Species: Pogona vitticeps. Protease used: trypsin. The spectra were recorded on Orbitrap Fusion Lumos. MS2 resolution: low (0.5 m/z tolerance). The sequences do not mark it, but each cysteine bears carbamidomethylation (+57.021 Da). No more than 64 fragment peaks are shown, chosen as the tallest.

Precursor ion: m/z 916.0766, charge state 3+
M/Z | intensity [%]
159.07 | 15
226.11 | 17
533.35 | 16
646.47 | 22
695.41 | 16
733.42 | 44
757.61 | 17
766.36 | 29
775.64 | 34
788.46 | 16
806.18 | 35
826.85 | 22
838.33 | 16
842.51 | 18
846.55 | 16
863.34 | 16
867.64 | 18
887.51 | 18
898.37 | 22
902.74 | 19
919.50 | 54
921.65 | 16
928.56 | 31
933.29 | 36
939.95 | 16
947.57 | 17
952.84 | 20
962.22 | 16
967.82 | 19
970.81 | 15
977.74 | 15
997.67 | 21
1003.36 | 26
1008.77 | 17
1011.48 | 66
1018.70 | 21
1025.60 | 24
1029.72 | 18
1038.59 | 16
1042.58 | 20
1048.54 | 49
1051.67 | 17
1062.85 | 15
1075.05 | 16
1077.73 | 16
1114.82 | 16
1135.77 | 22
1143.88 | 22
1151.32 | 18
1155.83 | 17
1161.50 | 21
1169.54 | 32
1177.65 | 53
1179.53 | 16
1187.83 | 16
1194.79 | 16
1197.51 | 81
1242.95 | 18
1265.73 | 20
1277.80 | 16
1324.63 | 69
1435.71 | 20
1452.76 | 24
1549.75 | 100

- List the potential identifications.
  NTHGPGMAMNWPQFEEWSLETQR, probability 99%

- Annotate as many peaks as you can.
  159.07: imm W
533.35: y4
646.47: y5
695.41: b7
733.42: y6
766.36: b8
775.64: y12++
919.50: y7
1011.48: b10
1048.54: y8
1177.65: y9
1179.53: b11-H2O
1197.51: b11 or y20++
1277.80: b22-H2O++
1324.63: y10
1435.71: y11-NH3
1452.76: y11
1549.75: y12

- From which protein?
  Protein kinase C and casein kinase substrate in neurons protein 3 isoform X1 (PACSIN3, A0ABM5F9P9), residues 307 to 329.

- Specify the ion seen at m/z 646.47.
  The ion y5 accounts for m/z 646.47: the last 5 residues (LETQR), charge 1+.

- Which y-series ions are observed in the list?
  y4, y5, y6, y7, y8, y9, y10, y11 and y12.